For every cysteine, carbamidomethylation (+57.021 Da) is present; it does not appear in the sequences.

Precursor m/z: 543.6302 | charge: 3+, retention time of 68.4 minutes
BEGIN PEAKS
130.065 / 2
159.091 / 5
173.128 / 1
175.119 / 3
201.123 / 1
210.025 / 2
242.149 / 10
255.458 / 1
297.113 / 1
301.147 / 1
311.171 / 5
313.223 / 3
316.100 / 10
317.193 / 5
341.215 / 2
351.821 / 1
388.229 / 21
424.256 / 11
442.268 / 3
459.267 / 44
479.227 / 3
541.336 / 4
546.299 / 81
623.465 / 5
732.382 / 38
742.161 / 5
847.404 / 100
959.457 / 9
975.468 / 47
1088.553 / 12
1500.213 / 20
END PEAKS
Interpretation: AGLVSLLQDWSAAAAR
Match probability: 0.99
Close rivals: nothing close
Precursor error: +0.3 ppm | Matched intensity: 84% | Cleavages seen: 11 of 15 | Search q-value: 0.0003 | Source protein: Deferrochelatase (CMN_02145, A0AAI8ZJH9) | Protein positions: 101-116 | Species: Clavibacter nebraskensis | Order taken from the database: A1-L3, S5-L6
Ion assignments: W immonium 159.091; int SL-CO 173.128; y1 175.119; int SL 201.123; b3 242.149; a4 313.223; y3 317.193; b4 341.215; y4 388.229; int SLLQ 442.268; y5 459.267; y9-H2O++ 479.227; b6 541.336; y6 546.299; y7 732.382; y8 847.404; y9 975.468; y10 1088.553

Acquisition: Species: Clavibacter nebraskensis NCPPB 2581. Secretomes of a highly aggressive and a weakly aggressive Clavibacter nebraskensis strain were compared after growth in host (corn) and non-host (tomato) xylem sap. The design crosses two strains with two xylem sap media, with biological replicates, analysed by bottom-up proteomics. Experimental condition: material: bacterial secretome; strain: DOAB232 (weakly aggressive); medium: tomato xylem sap (non-host). The enzyme used for digestion was trypsin. The instrument in this experiment was Q Exactive.